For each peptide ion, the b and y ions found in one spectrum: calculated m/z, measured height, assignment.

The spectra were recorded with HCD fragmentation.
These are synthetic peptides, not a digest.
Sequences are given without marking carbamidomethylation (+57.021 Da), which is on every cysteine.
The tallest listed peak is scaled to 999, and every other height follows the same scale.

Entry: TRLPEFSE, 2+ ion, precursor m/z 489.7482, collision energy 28
[148.060] 569 (y1)
[235.092] 789 (y2)
[258.156] 100 (b2)
[299.171] 40 (b5²⁺)
[371.240] 160 (b3)
[372.706] 40 (b6²⁺)
[382.161] 70 (y3)
[416.222] 130 (b7²⁺)
[468.293] 20 (b4)
[597.336] 879 (b5)
[608.256] 60 (y5)
[721.340] 40 (y6)
[744.404] 999 (b6)
[831.436] 470 (b7)

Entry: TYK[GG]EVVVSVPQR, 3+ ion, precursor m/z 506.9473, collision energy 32
[175.119] 200 (y1)
[200.619] 120 (y3²⁺)
[265.118] 40 (b2)
[303.178] 30 (y2)
[368.187] 30 (b5²⁺)
[400.230] 929 (y3)
[499.299] 140 (y4)
[586.331] 999 (y5)
[636.299] 80 (b4)
[685.399] 509 (y6)
[735.367] 270 (b5)
[784.468] 100 (y7)
[834.436] 250 (b6)
[1020.536] 20 (b8)

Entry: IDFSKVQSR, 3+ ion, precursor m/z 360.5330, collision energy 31
[175.119] 110 (y1)
[229.118] 60 (b2)
[262.151] 110 (y2)
[309.190] 160 (y5²⁺)
[352.706] 260 (y6²⁺)
[390.210] 450 (y3)
[426.240] 160 (y7²⁺)
[483.754] 120 (y8²⁺)
[489.278] 999 (y4)
[617.373] 340 (y5)
[704.405] 609 (y6)

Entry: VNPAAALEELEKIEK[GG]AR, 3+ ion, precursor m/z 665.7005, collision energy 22
[214.119] 293 (b2)
[382.208] 13 (b4)
[453.246] 13 (b5)
[633.340] 27 (b12²⁺)
[679.867] 27 (y10²⁺)
[736.409] 40 (y11²⁺)
[771.928] 93 (y12²⁺)
[807.446] 107 (y13²⁺)
[842.965] 40 (y14²⁺)
[891.491] 999 (y15²⁺)
[948.513] 27 (y16²⁺)

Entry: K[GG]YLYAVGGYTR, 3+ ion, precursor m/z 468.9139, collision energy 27
[136.074] 110 (imm(Y))
[175.119] 30 (y1)
[220.119] 20 (y3²⁺)
[248.629] 10 (y4²⁺)
[276.167] 60 (y2)
[277.140] 20 (y5²⁺)
[326.674] 30 (y6²⁺)
[406.208] 20 (b2)
[439.230] 70 (y3)
[496.251] 160 (y4)
[519.293] 90 (b3)
[553.273] 999 (y5)
[652.341] 140 (y6)
[682.356] 130 (b4)
[723.378] 60 (y7)
[753.393] 470 (b5)
[852.461] 30 (b6)
[886.442] 10 (y8)

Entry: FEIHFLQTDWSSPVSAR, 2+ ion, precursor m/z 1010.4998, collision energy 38
[175.119] 280 (y1)
[246.156] 80 (y2)
[277.118] 529 (b2)
[333.188] 110 (y3)
[390.202] 50 (b3)
[432.257] 10 (y4)
[527.261] 509 (b4)
[529.309] 270 (y5)
[616.341] 160 (y6)
[674.330] 300 (b5)
[703.373] 210 (y7)
[787.414] 90 (b6)
[815.902] 40 (y14²⁺)
[889.453] 999 (y8)
[915.472] 30 (b7)
[1004.480] 210 (y9)
[1105.527] 340 (y10)
[1131.547] 30 (b9)
[1233.586] 320 (y11)
[1346.670] 519 (y12)
[1493.738] 320 (y13)
[1630.797] 40 (y14)

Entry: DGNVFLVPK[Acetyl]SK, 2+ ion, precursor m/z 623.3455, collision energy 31
[147.113] 30 (y1)
[173.056] 40 (b2)
[234.145] 20 (y2)
[287.099] 390 (b3)
[386.167] 180 (b4)
[404.250] 30 (y3)
[501.303] 999 (y4)
[533.235] 50 (b5)
[600.372] 260 (y5)
[646.320] 60 (b6)
[713.456] 280 (y6)
[745.388] 20 (b7)
[860.524] 559 (y7)
[959.592] 60 (y8)

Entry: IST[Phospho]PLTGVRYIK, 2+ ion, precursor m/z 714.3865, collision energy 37
[147.113] 140 (y1)
[201.123] 70 (b2)
[260.197] 30 (y2)
[382.137] 70 (b3)
[423.260] 40 (y3)
[475.295] 20 (y8²⁺)
[523.821] 240 (y9²⁺)
[579.361] 70 (y4)
[678.430] 30 (y5)
[735.451] 390 (y6)
[836.499] 999 (y7)
[949.583] 310 (y8)
[1046.636] 819 (y9)

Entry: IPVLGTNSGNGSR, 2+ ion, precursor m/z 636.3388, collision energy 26
[211.144] 166 (b2)
[310.213] 266 (b3)
[423.297] 100 (b4)
[481.736] 33 (y10²⁺)
[577.269] 33 (y6)
[579.797] 999 (y12²⁺)
[691.312] 67 (y7)
[792.359] 100 (y8)
[849.381] 500 (y9)
[962.465] 433 (y10)
[1061.533] 200 (y11)
[1158.586] 67 (y12)

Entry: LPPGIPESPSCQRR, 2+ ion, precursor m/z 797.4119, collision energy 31
[175.119] 320 (y1)
[211.144] 290 (b2)
[365.218] 360 (b4)
[445.717] 50 (y7²⁺)
[478.302] 380 (b5)
[558.764] 300 (y9²⁺)
[615.306] 50 (y10²⁺)
[643.817] 40 (y11²⁺)
[692.344] 569 (y12²⁺)
[704.398] 70 (b7)
[706.341] 30 (y5)
[740.870] 999 (y13²⁺)
[803.394] 40 (y6)
[890.426] 90 (y7)
[1116.521] 360 (y9)
[1286.627] 60 (y11)
[1383.680] 250 (y12)
[1419.705] 70 (b13)

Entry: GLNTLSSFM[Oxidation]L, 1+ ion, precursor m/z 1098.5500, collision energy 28
[171.113] 40 (b2)
[279.137] 999 (y2)
[285.156] 130 (b3)
[386.203] 709 (b4)
[426.206] 629 (y3)
[499.287] 400 (b5)
[513.238] 300 (y4)
[586.320] 280 (b6)
[600.270] 859 (y5)
[673.352] 180 (b7)
[713.354] 350 (y6)
[814.401] 140 (y7)
[820.420] 250 (b8)
[928.444] 130 (y8)
[967.455] 230 (b9)